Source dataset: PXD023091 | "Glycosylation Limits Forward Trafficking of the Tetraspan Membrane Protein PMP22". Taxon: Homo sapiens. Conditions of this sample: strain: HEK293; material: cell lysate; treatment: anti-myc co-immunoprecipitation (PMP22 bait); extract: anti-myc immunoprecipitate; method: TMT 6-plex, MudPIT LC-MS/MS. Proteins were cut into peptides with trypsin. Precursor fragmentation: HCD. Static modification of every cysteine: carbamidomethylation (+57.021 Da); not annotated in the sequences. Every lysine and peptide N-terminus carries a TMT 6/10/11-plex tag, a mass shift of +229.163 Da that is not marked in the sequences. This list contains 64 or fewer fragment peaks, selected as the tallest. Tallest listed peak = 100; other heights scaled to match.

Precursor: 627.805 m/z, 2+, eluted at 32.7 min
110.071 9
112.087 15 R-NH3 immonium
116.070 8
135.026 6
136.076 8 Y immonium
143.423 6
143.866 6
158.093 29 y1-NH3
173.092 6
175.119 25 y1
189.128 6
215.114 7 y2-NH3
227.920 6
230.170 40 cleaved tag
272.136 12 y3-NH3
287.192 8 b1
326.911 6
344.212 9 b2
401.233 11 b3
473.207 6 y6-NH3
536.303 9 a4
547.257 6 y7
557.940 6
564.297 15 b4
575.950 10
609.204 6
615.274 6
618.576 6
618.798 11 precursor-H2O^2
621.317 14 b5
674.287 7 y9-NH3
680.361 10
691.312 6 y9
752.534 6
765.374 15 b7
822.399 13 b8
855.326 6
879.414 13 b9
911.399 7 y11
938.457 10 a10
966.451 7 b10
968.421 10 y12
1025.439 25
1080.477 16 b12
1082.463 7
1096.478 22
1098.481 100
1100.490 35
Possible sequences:
1. GGGYGSGGGSGGR, probability 0.99
Calculated mass: 1253.5952 Da
Matched intensity: 52%
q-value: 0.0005
Neutral mass: 1253.595 Da
Specificity: one end was not made by the enzyme
Residues the ladder does not order: none